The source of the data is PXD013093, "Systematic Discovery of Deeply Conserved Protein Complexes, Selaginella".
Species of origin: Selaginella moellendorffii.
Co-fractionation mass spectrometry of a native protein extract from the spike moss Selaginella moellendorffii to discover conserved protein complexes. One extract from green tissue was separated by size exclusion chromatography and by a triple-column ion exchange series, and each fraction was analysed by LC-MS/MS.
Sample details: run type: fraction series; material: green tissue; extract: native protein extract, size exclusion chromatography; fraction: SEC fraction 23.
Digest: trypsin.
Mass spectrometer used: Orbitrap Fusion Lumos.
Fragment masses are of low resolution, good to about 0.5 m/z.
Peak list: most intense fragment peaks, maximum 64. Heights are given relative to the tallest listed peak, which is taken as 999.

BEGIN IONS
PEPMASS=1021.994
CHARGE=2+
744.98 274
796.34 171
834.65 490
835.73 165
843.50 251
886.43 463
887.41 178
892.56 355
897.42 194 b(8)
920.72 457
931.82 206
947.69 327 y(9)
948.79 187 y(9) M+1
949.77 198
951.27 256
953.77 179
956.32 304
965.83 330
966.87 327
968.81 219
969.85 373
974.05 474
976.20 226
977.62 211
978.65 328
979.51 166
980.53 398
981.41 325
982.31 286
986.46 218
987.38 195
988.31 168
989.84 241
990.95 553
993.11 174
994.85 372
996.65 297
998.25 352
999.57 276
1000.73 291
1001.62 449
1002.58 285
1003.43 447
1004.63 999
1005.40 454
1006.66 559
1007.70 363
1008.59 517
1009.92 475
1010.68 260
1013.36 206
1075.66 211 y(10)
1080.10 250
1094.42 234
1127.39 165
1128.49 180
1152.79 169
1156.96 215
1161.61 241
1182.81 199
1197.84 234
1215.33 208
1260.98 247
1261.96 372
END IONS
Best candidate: LPTDDQLNAQISSGFHDGK [probable, 90%]
Intensity explained: 5% | Cleavages seen: 3 of 18 | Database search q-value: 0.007 | Species: Selaginella moellendorffii | Order taken from the database: L1-N8, I11-K19